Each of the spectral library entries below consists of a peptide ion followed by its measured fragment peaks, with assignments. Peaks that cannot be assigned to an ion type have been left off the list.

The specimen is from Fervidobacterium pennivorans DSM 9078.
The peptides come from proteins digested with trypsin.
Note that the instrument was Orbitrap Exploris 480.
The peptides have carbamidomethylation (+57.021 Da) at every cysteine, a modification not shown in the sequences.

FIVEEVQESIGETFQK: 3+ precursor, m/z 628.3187
> 120.081:100.00% [imm F]
> 129.102:30.47% [y1-H2O]
> 130.086:10.06% [y1-NH3]
> 147.113:23.75% [y1]
> 173.128:34.96% [SI-CO internal]
> 201.124:37.96% [SI internal]
> 228.135:15.21% [VQ internal]
> 229.119:22.34% [VE internal]
> 233.165:61.91% [a2]
> 258.110:13.61% [QE internal]
> 258.144:17.24% [y2-NH3]
> 259.093:11.10% [EE internal]
> 261.160:32.67% [b2]
> 275.172:10.96% [y2]
> 358.162:26.46% [VEE internal]
> 422.240:19.31% [y3]
> 489.272:11.00% [b4]
> 523.288:17.65% [y4]
> 618.316:29.88% [b5]
> 652.330:9.97% [y5]
> 709.352:95.61% [y6]
> 717.377:9.94% [b6]
> 822.436:24.84% [y7]
> 909.474:17.22% [y8]
> 1038.508:18.33% [y9]
Confidence in the match: 99%